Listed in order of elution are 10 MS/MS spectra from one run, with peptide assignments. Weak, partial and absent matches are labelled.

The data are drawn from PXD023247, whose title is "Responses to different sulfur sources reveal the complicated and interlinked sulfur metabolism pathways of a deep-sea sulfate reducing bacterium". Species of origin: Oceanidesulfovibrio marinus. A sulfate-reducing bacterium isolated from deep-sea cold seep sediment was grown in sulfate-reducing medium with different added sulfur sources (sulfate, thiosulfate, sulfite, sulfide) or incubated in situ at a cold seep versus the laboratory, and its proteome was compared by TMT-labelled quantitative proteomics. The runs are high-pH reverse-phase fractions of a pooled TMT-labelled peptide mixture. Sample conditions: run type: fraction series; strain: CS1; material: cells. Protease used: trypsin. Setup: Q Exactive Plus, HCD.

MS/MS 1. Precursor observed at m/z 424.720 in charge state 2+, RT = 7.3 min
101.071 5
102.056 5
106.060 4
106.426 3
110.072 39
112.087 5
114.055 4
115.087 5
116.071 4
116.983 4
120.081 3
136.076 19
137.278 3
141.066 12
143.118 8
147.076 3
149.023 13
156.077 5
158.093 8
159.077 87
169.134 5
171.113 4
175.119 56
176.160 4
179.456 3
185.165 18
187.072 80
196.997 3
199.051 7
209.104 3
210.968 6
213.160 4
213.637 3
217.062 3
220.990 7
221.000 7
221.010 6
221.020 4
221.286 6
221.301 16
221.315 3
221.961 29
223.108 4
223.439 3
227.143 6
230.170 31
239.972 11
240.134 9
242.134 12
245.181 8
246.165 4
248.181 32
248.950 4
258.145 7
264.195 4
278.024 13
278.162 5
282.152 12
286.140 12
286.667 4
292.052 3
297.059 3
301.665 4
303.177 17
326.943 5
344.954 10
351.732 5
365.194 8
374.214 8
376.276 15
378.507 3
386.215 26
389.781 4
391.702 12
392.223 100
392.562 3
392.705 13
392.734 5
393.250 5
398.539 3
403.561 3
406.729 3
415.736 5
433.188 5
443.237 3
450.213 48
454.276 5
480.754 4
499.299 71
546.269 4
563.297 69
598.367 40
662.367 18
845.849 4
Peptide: DAVIM(+15.99)QR, probability 0.98
Protein's organism: Oceanidesulfovibrio marinus
Neutral mass: 847.425 Da
What each peak is: 101.071 = immonium Q, 112.087 = immonium R-NH3, 158.093 = y1-NH3, 159.077 = a2, 175.119 = y1, 187.072 = b2, 258.145 = a3, 282.152 = y4 2+, 286.140 = b3, 303.177 = y2, 386.215 = y3-CH4SO, 433.188 = y3-NH3, 450.213 = y3, 499.299 = y4-CH4SO, 563.297 = y4, 598.367 = y5-CH4SO, 662.367 = y5

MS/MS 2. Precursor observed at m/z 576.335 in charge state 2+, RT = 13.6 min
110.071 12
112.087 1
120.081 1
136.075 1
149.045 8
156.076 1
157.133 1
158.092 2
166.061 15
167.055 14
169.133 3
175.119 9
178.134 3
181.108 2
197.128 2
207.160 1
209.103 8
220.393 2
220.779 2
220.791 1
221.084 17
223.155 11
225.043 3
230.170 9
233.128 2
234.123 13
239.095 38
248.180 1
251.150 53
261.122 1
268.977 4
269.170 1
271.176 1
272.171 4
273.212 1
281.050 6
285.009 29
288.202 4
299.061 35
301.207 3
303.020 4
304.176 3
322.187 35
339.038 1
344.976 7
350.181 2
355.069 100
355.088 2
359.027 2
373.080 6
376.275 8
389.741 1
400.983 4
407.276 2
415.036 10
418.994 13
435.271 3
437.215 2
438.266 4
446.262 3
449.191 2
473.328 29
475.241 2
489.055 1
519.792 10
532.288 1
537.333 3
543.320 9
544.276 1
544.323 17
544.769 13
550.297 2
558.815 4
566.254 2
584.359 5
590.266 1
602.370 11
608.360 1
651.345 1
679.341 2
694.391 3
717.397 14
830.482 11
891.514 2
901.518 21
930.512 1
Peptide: LHAIDEPK(+229.16), probability 0.99
Protein's organism: Oceanidesulfovibrio marinus
Neutral mass: 1150.655 Da
What each peak is: 110.071 = immonium H, 223.155 = a2, 230.170 = tag ion, 251.150 = b2, 304.176 = b3-H2O, 322.187 = b3, 376.275 = y1, 407.276 = a4, 435.271 = b4, 437.215 = int(HAID), 473.328 = y2, 519.792 = y7 2+, 532.288 = b5-H2O, 550.297 = b5, 584.359 = y3-H2O, 602.370 = y3, 651.345 = a6, 679.341 = b6, 717.397 = y4, 830.482 = y5, 901.518 = y6

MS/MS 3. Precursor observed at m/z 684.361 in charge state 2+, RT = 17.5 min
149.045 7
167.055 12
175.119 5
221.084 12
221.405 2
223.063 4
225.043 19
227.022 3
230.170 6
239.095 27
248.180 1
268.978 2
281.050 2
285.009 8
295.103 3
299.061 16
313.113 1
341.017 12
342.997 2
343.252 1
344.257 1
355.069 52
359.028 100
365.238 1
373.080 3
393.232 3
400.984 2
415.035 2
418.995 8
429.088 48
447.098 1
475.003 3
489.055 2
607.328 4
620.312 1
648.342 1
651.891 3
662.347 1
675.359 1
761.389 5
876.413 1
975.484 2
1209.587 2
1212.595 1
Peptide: (+229.16)-YVDGSGGNTLR, probability 0.75
Neutral mass: 1366.707 Da
What each peak is: 175.119 = y1, 230.170 = tag ion, 365.238 = a1, 393.232 = b1, 607.328 = b3, 675.359 = precursor-H2O 2+, 761.389 = y8, 876.413 = y9, 975.484 = y10

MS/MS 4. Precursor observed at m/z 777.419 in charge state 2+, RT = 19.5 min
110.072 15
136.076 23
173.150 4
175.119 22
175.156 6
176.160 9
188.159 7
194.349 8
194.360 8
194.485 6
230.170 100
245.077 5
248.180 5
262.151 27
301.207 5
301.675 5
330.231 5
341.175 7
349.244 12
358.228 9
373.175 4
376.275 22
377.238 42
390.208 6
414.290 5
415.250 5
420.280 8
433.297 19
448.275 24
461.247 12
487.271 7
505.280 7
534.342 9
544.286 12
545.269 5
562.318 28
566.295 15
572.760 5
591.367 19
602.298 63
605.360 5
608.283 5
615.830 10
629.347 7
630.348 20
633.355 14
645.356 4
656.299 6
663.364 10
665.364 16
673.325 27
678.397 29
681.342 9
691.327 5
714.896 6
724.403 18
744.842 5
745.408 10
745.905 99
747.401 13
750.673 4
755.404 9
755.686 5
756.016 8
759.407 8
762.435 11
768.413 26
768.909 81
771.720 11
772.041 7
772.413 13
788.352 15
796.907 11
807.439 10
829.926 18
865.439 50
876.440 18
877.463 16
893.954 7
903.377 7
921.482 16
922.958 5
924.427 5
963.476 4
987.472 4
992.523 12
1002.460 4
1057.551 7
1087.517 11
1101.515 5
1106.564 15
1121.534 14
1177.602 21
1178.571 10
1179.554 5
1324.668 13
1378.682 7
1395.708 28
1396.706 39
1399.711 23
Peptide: (+229.16)-FANANESGTGK(+229.16), probability 0.99
Protein's organism: Oceanidesulfovibrio marinus
Neutral mass: 1552.823 Da
Specificity: one end was not made by the enzyme
What each peak is: 230.170 = tag ion, 349.244 = a1, 376.275 = y1, 377.238 = b1, 420.280 = a2, 433.297 = y2, 448.275 = b2, 461.247 = y7 2+, 534.342 = y3, 545.269 = y9-NH3 2+, 562.318 = b3, 591.367 = y4, 605.360 = a4, 633.355 = b4, 678.397 = y5, 747.401 = b5, 768.413 = precursor-H2O 2+, 768.909 = precursor-NH3 2+, 807.439 = y6, 876.440 = b6, 921.482 = y7, 963.476 = b7, 992.523 = y8, 1106.564 = y9, 1121.534 = b9, 1177.602 = y10, 1178.571 = b10

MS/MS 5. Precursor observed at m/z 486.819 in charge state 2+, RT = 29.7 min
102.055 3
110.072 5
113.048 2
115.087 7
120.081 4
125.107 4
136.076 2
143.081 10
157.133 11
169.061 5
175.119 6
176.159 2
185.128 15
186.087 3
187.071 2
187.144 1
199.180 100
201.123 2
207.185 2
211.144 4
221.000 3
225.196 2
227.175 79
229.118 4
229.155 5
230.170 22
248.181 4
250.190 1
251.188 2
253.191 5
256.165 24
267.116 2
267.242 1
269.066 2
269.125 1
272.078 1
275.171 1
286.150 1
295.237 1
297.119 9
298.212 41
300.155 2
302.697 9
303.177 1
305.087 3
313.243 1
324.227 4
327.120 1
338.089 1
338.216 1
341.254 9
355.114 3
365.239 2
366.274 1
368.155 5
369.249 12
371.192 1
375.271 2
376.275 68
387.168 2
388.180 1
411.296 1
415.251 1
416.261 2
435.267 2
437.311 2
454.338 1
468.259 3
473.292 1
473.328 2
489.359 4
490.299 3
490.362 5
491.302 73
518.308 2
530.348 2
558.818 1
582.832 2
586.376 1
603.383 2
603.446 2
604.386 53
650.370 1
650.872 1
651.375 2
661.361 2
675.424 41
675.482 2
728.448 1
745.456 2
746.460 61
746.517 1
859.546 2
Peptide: LLAALDK(+229.16), probability 0.99
Neutral mass: 971.623 Da
What each peak is: 115.087 = int(AA-CO), 143.081 = int(AA), 157.133 = int(LA-CO), 185.128 = int(LA), 199.180 = a2, 201.123 = int(LD-CO), 227.175 = b2, 229.118 = int(LD), 230.170 = tag ion, 256.165 = int(LAA), 298.212 = b3, 300.155 = int(ALD), 338.216 = y4 2+, 341.254 = a4, 369.249 = b4, 371.192 = int(AALD), 376.275 = y1, 473.292 = y2-H2O, 491.302 = y2, 586.376 = y3-H2O, 604.386 = y3, 675.424 = y4, 728.448 = y5-H2O, 746.460 = y5, 859.546 = y6

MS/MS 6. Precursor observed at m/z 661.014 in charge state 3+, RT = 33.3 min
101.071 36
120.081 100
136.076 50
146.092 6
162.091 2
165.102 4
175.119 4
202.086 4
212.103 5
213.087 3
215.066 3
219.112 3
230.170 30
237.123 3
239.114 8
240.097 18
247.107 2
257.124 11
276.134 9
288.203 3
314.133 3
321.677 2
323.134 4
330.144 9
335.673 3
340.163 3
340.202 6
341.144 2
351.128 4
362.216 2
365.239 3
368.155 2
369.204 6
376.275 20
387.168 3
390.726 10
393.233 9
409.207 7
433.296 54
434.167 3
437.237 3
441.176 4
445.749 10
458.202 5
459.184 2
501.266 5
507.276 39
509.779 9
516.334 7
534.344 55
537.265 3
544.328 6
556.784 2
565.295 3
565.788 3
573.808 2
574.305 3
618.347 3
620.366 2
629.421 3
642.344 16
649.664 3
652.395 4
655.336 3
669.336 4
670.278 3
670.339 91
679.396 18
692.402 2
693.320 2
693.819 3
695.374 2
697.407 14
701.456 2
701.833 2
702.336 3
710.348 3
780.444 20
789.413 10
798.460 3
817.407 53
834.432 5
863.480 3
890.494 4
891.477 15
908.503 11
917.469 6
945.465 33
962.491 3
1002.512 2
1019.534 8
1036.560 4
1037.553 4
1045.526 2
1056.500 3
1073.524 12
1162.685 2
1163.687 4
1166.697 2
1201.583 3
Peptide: none found
Neutral mass: 1980.020 Da

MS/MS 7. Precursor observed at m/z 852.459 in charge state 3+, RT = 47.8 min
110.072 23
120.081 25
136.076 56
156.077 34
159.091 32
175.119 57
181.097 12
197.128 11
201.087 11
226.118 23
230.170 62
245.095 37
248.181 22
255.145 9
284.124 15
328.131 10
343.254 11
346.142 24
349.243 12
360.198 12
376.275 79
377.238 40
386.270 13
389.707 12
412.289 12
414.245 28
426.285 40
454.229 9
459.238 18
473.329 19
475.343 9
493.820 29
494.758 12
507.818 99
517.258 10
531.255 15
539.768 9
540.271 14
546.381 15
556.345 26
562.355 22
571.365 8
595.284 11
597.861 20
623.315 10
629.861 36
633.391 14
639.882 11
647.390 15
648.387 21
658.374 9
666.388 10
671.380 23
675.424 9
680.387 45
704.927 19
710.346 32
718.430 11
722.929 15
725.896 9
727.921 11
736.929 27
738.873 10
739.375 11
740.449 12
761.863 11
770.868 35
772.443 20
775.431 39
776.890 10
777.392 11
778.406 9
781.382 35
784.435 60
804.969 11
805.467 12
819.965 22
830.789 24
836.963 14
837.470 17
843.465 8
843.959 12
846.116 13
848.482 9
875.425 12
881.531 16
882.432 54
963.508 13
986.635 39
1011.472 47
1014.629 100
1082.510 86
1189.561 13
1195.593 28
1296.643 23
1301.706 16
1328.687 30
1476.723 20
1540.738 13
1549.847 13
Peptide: (+229.16)-RPLAALYPM(+15.99)TLAETASTFAER via the M+1 peak, probability 0.99
Neutral mass: 2554.355 Da (M+1 peak)
What each peak is: 120.081 = immonium F, 136.076 = immonium Y, 175.119 = y1, 201.087 = int(AE), 230.170 = tag ion, 245.095 = int(PM(+15.99)), 328.131 = int(PM(+15.99)T-H2O), 346.142 = int(PM(+15.99)T), 386.270 = b1, 426.285 = b6 2+, 507.818 = b7 2+, 556.345 = b8 2+, 623.315 = y5, 629.861 = b9 2+, 671.380 = b10-H2O 2+, 680.387 = b10 2+, 710.346 = y6, 727.921 = b11-H2O 2+, 736.929 = b11 2+, 738.873 = y14-CH4SO 2+, 739.375 = y14-CH4SO 2+ M+1, 761.863 = y14-H2O 2+, 770.868 = y14 2+, 772.443 = b12 2+, 781.382 = y7, 830.789 = precursor-CH4SO 3+, 836.963 = b13 2+, 837.470 = b13 2+ M+1, 846.116 = precursor-H2O 3+, 882.432 = y8, 986.635 = a7, 1011.472 = y9, 1014.629 = b7, 1082.510 = y10, 1195.593 = y11, 1296.643 = y12, 1476.723 = y14-CH4SO, 1540.738 = y14

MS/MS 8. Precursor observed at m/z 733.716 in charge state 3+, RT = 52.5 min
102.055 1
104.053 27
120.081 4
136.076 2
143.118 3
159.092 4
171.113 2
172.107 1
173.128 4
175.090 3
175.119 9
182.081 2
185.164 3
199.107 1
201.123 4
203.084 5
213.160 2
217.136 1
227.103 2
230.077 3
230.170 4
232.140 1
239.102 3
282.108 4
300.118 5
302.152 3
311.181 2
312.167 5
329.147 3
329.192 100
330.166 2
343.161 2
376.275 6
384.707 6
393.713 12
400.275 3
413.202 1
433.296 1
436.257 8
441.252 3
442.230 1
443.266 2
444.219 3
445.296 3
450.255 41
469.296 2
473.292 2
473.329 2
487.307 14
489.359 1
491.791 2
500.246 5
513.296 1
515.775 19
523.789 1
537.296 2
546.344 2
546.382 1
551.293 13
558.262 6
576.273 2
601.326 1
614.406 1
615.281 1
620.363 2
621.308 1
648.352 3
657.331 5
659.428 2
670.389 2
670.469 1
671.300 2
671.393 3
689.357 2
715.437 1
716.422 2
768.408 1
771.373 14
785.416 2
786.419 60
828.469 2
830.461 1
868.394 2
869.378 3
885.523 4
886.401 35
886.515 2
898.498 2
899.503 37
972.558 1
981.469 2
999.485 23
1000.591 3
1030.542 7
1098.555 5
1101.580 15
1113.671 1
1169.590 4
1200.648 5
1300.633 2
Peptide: (+229.16)-GISPSDIMAVLN(+0.98)NVNDPGR, probability 0.98
Protein's organism: Oceanidesulfovibrio marinus
Neutral mass: 2198.126 Da
What each peak is: 104.053 = immonium M, 143.118 = int(AV-CO), 171.113 = int(AV), 173.128 = int(IS-CO), 175.090 = int(MA-CO), 175.119 = y1, 185.164 = int(VL-CO), 201.123 = int(IS), 203.084 = int(MA), 213.160 = int(VL), 230.077 = int(N(+0.98)N), 230.170 = tag ion, 232.140 = y2, 282.108 = int(PSD-H2O), 300.118 = int(PSD), 302.152 = int(MAV), 311.181 = y3-H2O, 312.167 = y3-NH3, 329.147 = int(N(+0.98)NV), 329.192 = y3, 343.161 = int(LN(+0.98)N), 400.275 = b2, 413.202 = int(PSDI), 442.230 = int(VLN(+0.98)N), 444.219 = y4, 469.296 = b3-H2O, 487.307 = b3, 500.246 = y9 2+, 558.262 = y5, 615.281 = int(PSDIMA), 657.331 = y6, 671.393 = b5, 768.408 = b6-H2O, 771.373 = y7, 786.419 = b6, 868.394 = y8-H2O, 869.378 = y8-NH3, 886.401 = y8, 899.503 = b7, 981.469 = y9-H2O, 999.485 = y9, 1030.542 = b8, 1098.555 = y10, 1101.580 = b9, 1169.590 = y11, 1200.648 = b10, 1300.633 = y12

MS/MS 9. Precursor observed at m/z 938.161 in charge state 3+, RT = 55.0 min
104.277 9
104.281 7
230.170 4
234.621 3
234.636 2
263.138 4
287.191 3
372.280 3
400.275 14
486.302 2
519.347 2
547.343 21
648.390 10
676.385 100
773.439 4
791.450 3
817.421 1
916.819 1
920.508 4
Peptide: (+229.16)-ALADAGFEGVISGIVHNDPDM(+15.99)LVAR, probability 0.60
Neutral mass: 2811.461 Da
What each peak is: 230.170 = tag ion, 817.421 = y7, 916.819 = precursor-CH4SO 3+

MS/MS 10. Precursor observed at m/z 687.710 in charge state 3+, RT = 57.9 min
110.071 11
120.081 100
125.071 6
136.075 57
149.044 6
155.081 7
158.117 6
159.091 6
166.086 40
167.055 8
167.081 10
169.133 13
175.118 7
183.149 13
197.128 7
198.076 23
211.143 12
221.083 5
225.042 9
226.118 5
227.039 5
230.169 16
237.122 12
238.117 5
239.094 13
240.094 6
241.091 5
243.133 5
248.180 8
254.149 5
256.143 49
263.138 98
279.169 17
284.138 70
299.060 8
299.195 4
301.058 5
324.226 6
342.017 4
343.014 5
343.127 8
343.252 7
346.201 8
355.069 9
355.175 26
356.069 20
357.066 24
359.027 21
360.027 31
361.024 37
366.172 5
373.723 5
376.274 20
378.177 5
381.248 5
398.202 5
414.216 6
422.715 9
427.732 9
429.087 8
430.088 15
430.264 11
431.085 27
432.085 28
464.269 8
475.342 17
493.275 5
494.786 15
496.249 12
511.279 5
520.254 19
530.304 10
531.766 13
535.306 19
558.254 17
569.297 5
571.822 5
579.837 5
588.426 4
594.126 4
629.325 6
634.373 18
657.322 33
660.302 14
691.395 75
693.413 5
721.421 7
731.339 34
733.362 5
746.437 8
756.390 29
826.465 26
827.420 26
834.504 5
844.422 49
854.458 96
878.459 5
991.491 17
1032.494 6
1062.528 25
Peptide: (+229.16)-DEADALFAPLLGSGPVLF, probability 0.90
Protein's organism: Oceanidesulfovibrio marinus
Neutral mass: 2060.108 Da
Specificity: one end was not made by the enzyme
What each peak is: 120.081 = immonium F, 166.086 = y1, 230.169 = tag ion, 279.169 = y2, 660.302 = b4, 731.339 = b5, 844.422 = b6, 991.491 = b7, 1062.528 = b8